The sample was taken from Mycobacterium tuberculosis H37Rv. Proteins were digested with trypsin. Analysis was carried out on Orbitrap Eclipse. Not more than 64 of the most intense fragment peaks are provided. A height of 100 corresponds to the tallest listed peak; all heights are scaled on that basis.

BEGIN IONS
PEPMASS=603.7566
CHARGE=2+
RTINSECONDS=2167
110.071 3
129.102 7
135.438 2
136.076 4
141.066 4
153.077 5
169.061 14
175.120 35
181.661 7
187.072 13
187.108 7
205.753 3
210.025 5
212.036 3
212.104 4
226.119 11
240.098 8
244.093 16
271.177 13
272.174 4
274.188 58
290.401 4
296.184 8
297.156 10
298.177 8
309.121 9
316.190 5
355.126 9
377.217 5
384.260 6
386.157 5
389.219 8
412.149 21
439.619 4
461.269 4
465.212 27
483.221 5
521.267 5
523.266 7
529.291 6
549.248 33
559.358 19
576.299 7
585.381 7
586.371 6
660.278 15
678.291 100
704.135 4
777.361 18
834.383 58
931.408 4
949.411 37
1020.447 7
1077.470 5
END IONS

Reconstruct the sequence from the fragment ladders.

Neutral mass 1205.499 Da (precursor m/z 603.7566, 2+).

y fragments, read from the C-terminus, starting with one water and one proton (19.018):
y1 175.120: +156.102 = R
y2 274.188: +99.068 = V
y3 389.219: +115.031 = D
y4 549.248: +160.029 = C(+57.02)
y5 678.291: +129.043 = E
y6 777.361: +99.070 = V
y7 834.383: +57.022 = G
y8 949.411: +115.028 = D
y9 1020.447: +71.036 = A
y10 1077.470: +57.023 = G
The gap from the last y ion to the whole peptide (MH+) is 129.04, which corresponds to E

The match is EGADGVEC[Carbamidomethyl]DVR (calculated mass 1205.498 Da).

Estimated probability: 99%
Fragment assignments: {"y5": 678.291, "y7": 834.383, "y2": 274.188, "y8": 949.411, "y1": 175.120, "y4": 549.248, "b5-H2O": 412.149, "y6": 777.361, "internal GAD": 244.093, "y5-H2O": 660.278, "b2-H2O": 169.061, "b2": 187.072, "b4-H2O": 355.126, "b3-H2O": 240.098, "y3": 389.219, "y9": 1020.447, "y10": 1077.470, "y8-H2O": 931.408}